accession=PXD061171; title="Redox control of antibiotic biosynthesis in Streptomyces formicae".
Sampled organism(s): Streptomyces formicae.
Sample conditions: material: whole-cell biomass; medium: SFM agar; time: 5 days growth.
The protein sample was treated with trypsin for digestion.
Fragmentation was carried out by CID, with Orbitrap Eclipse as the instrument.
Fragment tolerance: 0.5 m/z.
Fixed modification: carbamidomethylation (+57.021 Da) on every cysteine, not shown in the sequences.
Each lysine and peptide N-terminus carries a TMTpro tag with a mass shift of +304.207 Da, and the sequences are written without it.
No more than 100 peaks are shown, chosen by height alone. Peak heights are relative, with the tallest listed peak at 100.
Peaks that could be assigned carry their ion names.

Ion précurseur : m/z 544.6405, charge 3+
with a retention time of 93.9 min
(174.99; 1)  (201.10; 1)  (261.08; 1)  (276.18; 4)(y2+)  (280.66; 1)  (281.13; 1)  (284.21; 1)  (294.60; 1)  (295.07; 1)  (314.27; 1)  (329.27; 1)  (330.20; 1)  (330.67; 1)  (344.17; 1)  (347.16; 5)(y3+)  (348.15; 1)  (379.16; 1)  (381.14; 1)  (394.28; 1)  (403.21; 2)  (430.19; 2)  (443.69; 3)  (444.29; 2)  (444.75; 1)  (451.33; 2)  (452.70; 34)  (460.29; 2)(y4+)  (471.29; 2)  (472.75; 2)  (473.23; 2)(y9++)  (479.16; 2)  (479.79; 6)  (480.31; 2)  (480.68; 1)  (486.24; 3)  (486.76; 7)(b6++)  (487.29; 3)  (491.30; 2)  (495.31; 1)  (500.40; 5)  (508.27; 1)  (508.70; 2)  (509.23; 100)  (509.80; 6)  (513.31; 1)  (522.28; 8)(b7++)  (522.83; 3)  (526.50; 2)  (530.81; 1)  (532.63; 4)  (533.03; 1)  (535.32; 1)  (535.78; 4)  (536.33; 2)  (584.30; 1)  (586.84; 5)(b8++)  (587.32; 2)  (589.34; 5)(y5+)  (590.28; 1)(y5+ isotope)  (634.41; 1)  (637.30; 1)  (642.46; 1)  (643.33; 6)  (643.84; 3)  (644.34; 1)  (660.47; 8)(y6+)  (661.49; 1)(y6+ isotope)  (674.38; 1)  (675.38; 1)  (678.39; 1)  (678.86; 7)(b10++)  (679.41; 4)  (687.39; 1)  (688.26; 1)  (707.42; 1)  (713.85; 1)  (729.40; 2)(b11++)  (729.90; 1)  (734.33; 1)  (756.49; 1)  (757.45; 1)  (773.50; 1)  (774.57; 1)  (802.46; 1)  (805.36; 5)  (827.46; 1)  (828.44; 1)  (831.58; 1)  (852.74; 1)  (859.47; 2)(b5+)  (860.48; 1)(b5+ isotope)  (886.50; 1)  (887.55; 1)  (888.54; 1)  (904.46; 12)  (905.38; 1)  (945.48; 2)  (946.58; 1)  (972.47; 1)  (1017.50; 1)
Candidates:
  WPVDGLAELATR | 90%
Chemical formula: C68[13C]7H119N17[15N]2O21
Monoisotopic mass: 1630.9003 Da
Error: -0.4 ppm
Share of listed intensity explained: 19%
Observed mass: 1630.900 Da
Order not fixed by the main ion series: W1-V3, D4-G5